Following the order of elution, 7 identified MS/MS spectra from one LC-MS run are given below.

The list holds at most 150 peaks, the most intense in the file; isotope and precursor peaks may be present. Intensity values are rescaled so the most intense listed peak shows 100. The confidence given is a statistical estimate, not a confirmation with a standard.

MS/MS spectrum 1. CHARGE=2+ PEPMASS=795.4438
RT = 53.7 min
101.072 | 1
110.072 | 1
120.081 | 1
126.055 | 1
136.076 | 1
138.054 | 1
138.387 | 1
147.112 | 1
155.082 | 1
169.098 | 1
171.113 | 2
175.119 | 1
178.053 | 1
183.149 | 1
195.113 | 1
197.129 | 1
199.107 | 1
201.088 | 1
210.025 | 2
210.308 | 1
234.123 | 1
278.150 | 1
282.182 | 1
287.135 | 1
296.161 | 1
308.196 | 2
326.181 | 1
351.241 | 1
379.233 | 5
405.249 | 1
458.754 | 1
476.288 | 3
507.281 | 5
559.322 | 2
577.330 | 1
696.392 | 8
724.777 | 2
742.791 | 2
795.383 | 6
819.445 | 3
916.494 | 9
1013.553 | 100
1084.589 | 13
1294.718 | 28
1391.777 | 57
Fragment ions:
1013.553,y9+
1391.777,y13+
1294.718,y12+
1084.589,y10+
916.494,y8+
696.392,y13++
379.233,internal PPLA
507.281,y9++
476.288,internal PPPLA
819.445,y7+
559.322,b6-H2O+
308.196,internal PPL
171.113,a2+
199.107,b2+
405.249,internal PPPL
458.754,y8++
577.330,b6+
296.161,b3+
195.113,internal PP
278.150,b3-H2O+
282.182,internal PLA
175.119,y1+
101.072,imm(Q)
169.098,internal AP
Proposed sequence: TPPPLAPPPPQPQPR (90%)
Modifications: none; Molecular formula: C74H116N20O19; Theoretical neutral mass: 1588.8726 Da; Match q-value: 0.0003; Protein match: PPM-type phosphatase domain-containing protein (CHLRE_04g212300v5, A0A2K3DTX8); Taxon: Chlamydomonas reinhardtii

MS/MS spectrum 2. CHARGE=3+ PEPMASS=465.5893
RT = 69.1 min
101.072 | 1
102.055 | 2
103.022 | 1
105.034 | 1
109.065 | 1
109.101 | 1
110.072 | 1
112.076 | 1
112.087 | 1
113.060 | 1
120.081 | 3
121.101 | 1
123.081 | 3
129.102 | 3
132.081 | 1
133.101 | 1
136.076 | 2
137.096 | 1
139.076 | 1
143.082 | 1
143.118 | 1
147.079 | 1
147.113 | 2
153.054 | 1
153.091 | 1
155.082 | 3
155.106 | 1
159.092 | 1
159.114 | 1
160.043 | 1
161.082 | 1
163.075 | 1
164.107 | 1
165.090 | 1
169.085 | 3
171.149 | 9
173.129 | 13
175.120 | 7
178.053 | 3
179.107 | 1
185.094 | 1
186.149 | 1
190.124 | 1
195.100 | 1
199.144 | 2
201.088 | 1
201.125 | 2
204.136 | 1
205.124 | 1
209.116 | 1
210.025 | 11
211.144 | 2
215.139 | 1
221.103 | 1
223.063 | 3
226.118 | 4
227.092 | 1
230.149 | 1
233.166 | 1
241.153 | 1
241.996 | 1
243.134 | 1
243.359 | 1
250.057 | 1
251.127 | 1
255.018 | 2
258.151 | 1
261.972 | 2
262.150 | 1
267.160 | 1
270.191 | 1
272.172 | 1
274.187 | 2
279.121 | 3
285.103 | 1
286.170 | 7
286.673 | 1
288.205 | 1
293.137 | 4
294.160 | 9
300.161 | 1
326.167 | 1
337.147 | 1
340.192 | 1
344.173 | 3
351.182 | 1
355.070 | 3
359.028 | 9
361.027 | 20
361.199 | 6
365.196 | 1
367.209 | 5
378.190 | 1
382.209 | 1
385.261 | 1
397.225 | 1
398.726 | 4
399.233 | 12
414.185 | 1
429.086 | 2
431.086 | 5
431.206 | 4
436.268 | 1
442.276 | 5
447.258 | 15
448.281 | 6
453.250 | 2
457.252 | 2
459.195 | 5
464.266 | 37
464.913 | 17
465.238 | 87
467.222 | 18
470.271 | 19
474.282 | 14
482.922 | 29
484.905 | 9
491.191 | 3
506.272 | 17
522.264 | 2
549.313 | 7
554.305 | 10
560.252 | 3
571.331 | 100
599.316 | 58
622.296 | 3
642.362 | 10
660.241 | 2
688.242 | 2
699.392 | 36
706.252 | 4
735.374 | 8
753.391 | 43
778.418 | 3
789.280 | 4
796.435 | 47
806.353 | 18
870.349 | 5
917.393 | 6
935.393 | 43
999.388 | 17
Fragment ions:
571.331,y4+
599.316,b5+
796.435,y7+
753.391,b7+
699.392,y6+
470.271,b4+
474.282,y3+
399.233,b3+
642.362,y5+
554.305,y4-NH3+
735.374,b7-H2O+
175.120,y1+
286.170,y4++
361.199,y2+
442.276,a4+
226.118,internal PGA
398.726,y7++
344.173,y2-NH3+
155.082,internal PG
211.144,internal PL
102.055,imm(E)
457.252,y3-NH3+
453.250,b4-NH3+
215.139,internal LE-CO
382.209,b3-NH3+
159.092,imm(W)
397.225,internal PLW
300.161,b5++
286.673,y4++ 13C
243.134,internal LE
270.191,b2+
201.088,internal EA
112.087,imm(R-NH3)
Proposed sequence: RLEAEPGAPLWR (99%)
Modifications: none; Molecular formula: C63H99N19O17; Theoretical neutral mass: 1393.7466 Da; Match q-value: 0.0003; Protein match: Phospholipid/glycerol acyltransferase domain-containing protein (CHLRE_10g460350v5, A0A2K3DBU6); Taxon: Chlamydomonas reinhardtii

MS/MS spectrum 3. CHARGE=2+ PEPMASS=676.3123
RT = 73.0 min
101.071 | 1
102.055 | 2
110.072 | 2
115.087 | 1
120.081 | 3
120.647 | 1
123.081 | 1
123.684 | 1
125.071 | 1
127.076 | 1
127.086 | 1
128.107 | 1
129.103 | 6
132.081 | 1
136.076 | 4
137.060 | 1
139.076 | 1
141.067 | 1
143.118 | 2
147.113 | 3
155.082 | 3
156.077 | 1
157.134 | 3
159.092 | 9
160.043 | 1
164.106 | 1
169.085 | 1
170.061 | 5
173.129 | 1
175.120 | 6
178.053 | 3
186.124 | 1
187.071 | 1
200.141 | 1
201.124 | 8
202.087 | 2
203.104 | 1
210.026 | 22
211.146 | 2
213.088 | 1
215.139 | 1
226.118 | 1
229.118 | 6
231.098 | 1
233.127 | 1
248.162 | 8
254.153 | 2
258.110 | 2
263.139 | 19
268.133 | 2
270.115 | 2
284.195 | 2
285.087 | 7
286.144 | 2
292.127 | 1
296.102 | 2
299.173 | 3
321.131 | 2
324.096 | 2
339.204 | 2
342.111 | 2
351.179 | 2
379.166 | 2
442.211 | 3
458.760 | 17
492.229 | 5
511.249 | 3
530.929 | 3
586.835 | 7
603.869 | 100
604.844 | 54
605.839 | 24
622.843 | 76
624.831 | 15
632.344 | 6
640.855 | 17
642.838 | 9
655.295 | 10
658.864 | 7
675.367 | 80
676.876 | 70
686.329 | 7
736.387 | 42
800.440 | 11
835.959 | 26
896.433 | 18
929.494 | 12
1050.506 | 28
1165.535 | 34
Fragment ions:
1165.535,y10+
1050.506,y9+
896.433,y7+
655.295,y5+
159.092,imm(W)
248.162,y2+
129.103,y1-H2O+
492.229,y4+
136.076,imm(Y)
147.113,y1+
102.055,imm(E)
101.071,imm(Q)
Proposed sequence: WDGPLQYEDTK (99%)
Modifications: none; Molecular formula: C61H86N14O21; Theoretical neutral mass: 1350.6092 Da; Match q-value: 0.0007; Protein match: Cytochrome c peroxidase, mitochondrial (CHLRE_09g401886v5, A0A2K3DF40); Taxon: Chlamydomonas reinhardtii

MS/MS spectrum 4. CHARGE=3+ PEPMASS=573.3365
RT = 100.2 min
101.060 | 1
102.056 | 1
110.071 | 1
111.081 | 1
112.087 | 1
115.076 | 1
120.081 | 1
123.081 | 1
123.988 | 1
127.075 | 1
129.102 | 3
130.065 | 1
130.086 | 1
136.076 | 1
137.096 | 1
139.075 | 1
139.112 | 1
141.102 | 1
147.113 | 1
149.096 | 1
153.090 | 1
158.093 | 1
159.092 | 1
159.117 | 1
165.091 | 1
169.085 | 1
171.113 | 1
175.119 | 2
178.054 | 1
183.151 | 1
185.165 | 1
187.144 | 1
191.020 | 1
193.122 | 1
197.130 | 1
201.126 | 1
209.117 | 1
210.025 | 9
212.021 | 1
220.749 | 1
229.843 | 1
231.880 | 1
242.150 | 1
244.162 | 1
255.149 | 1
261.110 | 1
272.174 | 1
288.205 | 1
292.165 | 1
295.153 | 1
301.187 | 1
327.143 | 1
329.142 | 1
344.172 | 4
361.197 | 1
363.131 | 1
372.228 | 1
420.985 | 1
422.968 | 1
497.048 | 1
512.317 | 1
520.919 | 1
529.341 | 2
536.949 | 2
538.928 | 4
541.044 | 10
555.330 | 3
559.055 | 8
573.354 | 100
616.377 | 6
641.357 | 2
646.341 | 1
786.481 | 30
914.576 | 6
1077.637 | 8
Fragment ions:
786.481,y8+
1077.637,y10+
616.377,y6+
914.576,y9+
175.119,y1+
641.357,b7+
529.341,y5+
136.076,imm(Y)
512.317,y5-NH3+
292.165,internal YK
329.142,internal DGVG
242.150,internal GAL
288.205,y2+
158.093,y1-NH3+
171.113,internal GL
112.087,imm(R-NH3)
Proposed sequence: KDGVGALYKGLSAGLLR (90%)
Modifications: none; Molecular formula: C77H132N22O22; Theoretical neutral mass: 1716.9887 Da; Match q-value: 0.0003; Protein match: Mitochondrial substrate carrier protein (CHLRE_16g672650v5, A0A2K3CVN0); Taxon: Chlamydomonas reinhardtii

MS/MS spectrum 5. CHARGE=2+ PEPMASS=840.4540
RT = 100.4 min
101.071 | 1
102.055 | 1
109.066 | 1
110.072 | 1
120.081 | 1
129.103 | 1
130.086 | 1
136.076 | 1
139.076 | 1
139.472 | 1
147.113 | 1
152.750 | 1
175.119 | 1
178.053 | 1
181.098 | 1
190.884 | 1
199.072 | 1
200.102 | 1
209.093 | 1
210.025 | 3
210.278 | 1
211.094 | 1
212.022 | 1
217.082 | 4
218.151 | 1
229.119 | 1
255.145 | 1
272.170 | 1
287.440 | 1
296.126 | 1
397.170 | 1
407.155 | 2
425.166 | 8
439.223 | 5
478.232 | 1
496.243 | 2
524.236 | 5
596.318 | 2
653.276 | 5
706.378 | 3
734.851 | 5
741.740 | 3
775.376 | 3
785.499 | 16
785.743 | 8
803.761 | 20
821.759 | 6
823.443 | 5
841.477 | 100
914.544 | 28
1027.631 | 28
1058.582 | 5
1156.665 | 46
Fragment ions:
1156.665,y10+
914.544,y8+
1027.631,y9+
785.499,y7+
425.166,b4+
524.236,b5+
653.276,b6+
217.082,internal SE
407.155,b4-H2O+
496.243,a5+
397.170,a4+
147.113,y1+
296.126,b3+
209.093,b2+
129.103,y1-H2O+
229.119,internal EV
181.098,a2+
218.151,y2+
199.072,internal SE-H2O
200.102,internal QA
130.086,y1-NH3+
102.055,imm(E)
101.071,imm(Q)
Proposed sequence: (pyro)-QPSEVELEALRVQAK (99%)
Modifications: cyclisation to pyroglutamate on the N-terminus; Molecular formula: C73H122N20O25; Theoretical neutral mass: 1678.8890 Da; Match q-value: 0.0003; Protein match: NAD(P)H dehydrogenase (quinone) (CHLRE_10g456000v5, A8I0H0); Taxon: Chlamydomonas reinhardtii

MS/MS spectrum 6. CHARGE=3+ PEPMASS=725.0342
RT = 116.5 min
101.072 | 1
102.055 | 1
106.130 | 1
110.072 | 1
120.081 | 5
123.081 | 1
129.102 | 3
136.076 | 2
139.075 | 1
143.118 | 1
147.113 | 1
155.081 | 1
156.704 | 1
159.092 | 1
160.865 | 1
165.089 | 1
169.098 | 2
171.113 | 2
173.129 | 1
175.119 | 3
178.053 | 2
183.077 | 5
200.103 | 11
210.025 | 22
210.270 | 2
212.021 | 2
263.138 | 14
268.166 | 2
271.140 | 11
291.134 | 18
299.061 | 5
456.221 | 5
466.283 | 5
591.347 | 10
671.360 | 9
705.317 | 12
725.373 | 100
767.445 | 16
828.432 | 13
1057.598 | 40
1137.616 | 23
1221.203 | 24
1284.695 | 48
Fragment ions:
1284.695,y10+
767.445,y6+
271.140,b3+
200.103,b2+
466.283,y3+
120.081,imm(F)
183.077,b2-NH3+
175.119,y1+
136.076,imm(Y)
101.072,imm(Q)
102.055,imm(E)
Proposed sequence: AQAVFDQEFQEITLSKYR (90%)
Modifications: none; Molecular formula: C98H149N25O31; Theoretical neutral mass: 2172.0851 Da; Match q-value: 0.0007; Protein match: Peroxiredoxin (thioredoxin peroxidase, Q9FE86); Taxon: Chlamydomonas reinhardtii

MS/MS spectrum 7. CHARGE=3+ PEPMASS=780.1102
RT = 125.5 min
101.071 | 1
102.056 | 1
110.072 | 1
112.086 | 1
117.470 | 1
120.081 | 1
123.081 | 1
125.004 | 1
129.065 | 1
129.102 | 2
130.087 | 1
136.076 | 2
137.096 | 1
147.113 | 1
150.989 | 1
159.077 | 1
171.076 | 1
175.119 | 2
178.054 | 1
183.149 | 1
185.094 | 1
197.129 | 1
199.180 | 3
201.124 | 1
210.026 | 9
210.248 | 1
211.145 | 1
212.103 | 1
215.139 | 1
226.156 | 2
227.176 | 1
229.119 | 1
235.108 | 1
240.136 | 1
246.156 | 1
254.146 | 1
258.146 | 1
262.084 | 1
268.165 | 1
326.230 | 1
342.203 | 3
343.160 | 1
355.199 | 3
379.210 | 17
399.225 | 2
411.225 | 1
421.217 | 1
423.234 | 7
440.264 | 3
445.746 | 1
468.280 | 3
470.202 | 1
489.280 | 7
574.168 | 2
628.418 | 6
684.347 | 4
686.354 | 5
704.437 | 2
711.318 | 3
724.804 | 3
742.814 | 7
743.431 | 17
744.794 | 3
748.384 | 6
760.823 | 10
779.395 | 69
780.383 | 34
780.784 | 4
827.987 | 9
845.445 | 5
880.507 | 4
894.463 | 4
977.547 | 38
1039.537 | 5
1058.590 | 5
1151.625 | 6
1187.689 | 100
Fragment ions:
1187.689,y10+
977.547,y8+
743.431,y6+
827.987,y14++
489.280,y8++
628.418,y5+
1151.625,b11+
684.347,b7+
880.507,y7+
199.180,a2+
468.280,internal PKEI
342.203,b3+
355.199,internal PKE
175.119,y1+
226.156,internal PK
343.160,internal DAGV
227.176,b2+
183.149,internal IP-CO
211.145,internal IP
229.119,internal LD
110.072,imm(H)
258.146,internal KE
201.124,internal LD-CO
240.136,internal KE-H2O
101.071,internal AG-CO
112.086,imm(R-NH3)
102.056,imm(E)
129.065,internal AG
Proposed sequence: LLDAGVDPKEIPLPHDLLLNR (90%)
Modifications: none; Molecular formula: C106H176N28O31; Theoretical neutral mass: 2337.3056 Da; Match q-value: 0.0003; Protein match: Photosystem I P700 chlorophyll a apoprotein A1 (psaA, P12154); Taxon: Chlamydomonas reinhardtii

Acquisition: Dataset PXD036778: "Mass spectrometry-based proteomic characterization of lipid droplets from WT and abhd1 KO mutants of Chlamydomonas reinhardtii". The material is from Chlamydomonas reinhardtii. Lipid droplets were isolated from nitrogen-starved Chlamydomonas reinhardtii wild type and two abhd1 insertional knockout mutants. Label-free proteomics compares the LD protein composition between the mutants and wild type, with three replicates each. Experimental condition: material: isolated lipid droplets; treatment: nitrogen starvation; genotype: wild type. Digestion enzyme: trypsin. The instrument in this experiment was Q Exactive HF.